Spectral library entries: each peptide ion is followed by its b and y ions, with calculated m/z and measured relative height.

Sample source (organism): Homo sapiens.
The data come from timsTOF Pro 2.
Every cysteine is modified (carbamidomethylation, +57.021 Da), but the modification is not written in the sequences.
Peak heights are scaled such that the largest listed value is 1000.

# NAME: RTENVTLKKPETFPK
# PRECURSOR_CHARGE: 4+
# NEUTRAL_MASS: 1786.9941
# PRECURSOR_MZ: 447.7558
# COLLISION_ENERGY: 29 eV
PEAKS
244.1656  564 y2
387.1987  561 b3
391.2340  584 y3
487.7871  464 y8²⁺
492.2816  314 y4
501.2416  1000 b4
584.3458  266 b10²⁺
594.8530  436 y10²⁺
600.3100  363 b5
621.3243  831 y5
644.3872  516 y11²⁺
701.3577  282 b6
718.3770  480 y6
846.4720  363 y7
974.5670  339 y8

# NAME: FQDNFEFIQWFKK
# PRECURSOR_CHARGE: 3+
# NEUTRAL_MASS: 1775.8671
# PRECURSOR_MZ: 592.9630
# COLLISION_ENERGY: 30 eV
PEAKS
275.2078  322 y2
276.1343  219 b2
391.1612  198 b3
422.2762  330 y3
425.2527  296 y6²⁺
498.7869  438 y7²⁺
505.2041  289 b4
563.3082  260 y8²⁺
608.3555  283 y4
636.8424  289 y9²⁺
652.2725  448 b5
693.8639  204 y10²⁺
736.4141  837 y5
751.3774  1000 y11²⁺
781.3151  142 b6
815.4066  258 y12²⁺
849.4981  124 y6
928.3835  139 b7
996.5665  322 y7
1041.4677  227 b8
1125.6091  253 y8
1272.6776  183 y9

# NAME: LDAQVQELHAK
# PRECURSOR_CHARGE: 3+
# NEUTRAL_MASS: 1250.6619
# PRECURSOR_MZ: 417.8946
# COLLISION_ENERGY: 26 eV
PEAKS
229.1183  715 b2
299.1714  337 y5²⁺
300.1554  622 b3
355.2088  451 y3
412.7349  497 y7²⁺
428.2140  430 b4
468.2929  471 y4
476.7642  653 y8²⁺
527.2824  383 b5
569.7962  492 y10²⁺
597.3355  1000 y5
725.3940  891 y6
824.4625  285 y7
952.5211  378 y8

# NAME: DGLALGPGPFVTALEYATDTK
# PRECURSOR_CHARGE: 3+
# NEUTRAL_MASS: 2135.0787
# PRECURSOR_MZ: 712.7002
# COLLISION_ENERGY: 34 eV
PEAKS
248.1605  748 y2
286.1397  487 b3
357.1768  462 b4
414.1927  597 y7²⁺
464.2351  1000 y4
470.2609  437 b5
527.2824  563 b6
535.2722  739 y5
681.3566  277 b8
698.3356  832 y6
728.3719  588 y13²⁺
805.4091  983 y15²⁺
827.3781  487 y7
833.9198  513 y16²⁺
925.4778  580 b10
925.9803  588 y18²⁺
940.4622  504 y8
1011.4993  227 y9
1024.5463  697 b11
1112.5470  773 y10
1125.5939  487 b12
1196.6310  655 b13
1211.6154  849 y11

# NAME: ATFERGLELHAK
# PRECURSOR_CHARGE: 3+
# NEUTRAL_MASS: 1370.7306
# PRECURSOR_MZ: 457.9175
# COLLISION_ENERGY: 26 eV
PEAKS
355.2088  301 y3
462.2747  380 y8²⁺
468.2929  329 y4
509.2718  291 b9²⁺
526.7960  445 y9²⁺
577.8013  401 b10²⁺
597.3355  404 y5
600.3302  1000 y10²⁺
605.3042  137 b5
650.8541  678 y11²⁺
662.3256  274 b6
767.4410  322 y7
904.4523  137 b8
1052.5847  322 y9

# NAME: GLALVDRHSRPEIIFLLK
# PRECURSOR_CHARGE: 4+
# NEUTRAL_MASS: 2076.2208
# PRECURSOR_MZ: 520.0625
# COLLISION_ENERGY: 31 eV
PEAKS
242.1499  337 b3
260.1969  690 y2
373.2809  723 y3
520.3494  1000 y4
633.4334  413 y5
666.3625  473 b12²⁺
722.9046  696 b13²⁺
746.5175  310 y6
754.9567  598 y12²⁺
779.4467  576 b14²⁺
812.4701  511 y13²⁺
852.9808  424 b15²⁺
875.5601  283 y7
909.5229  625 b16²⁺
972.6129  326 y8